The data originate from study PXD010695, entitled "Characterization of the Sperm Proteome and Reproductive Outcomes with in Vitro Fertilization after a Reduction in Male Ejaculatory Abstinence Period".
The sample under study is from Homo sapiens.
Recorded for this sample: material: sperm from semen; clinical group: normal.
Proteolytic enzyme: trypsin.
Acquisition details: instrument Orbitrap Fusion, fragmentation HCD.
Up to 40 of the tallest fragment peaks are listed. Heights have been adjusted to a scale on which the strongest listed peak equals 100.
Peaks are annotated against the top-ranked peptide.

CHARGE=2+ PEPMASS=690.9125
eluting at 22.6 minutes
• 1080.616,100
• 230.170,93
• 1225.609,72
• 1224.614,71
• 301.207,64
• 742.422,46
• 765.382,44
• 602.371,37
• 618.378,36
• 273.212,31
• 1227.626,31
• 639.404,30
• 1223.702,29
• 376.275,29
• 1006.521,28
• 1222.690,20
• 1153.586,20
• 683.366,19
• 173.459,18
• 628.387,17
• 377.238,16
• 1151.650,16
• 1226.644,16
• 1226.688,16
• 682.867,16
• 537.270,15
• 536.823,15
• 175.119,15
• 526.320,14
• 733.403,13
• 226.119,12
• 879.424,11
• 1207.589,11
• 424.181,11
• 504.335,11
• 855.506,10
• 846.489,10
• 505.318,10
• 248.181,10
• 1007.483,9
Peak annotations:
| m/z | ion |
|---|---|
| 1080.62 | y10+ |
| 230.17 | whole tag |
| 301.21 | b1+ |
| 742.42 | y7+ |
| 273.21 | a1+ |
| 639.40 | b4+ |
| 175.12 | y1+ |
| 526.32 | b3+ |
| 855.51 | y8+ |
Suggested sequence: (tmt)-APQLPGVSNIR - good
Elemental formula: C58[13C]4H106N17[15N]O17; Calculated monoisotopic mass: 1379.8088 Da; Precursor error: +1.2 ppm; Bond coverage: 4 of 10; Order not shown by the fragments: P2-Q3, P5-I10
Likely interfering peptide: (tmt)-FC(cam)LDNGAK(tmt) (2+, m/z 691.88): y1+ 376.28, y3+ 504.34, b2+ 537.27, y4+ 618.38, y5+ 733.40, b4+ 765.38, y6+ 846.49, b5+ 879.42, y7+ 1006.52, b7+ 1007.48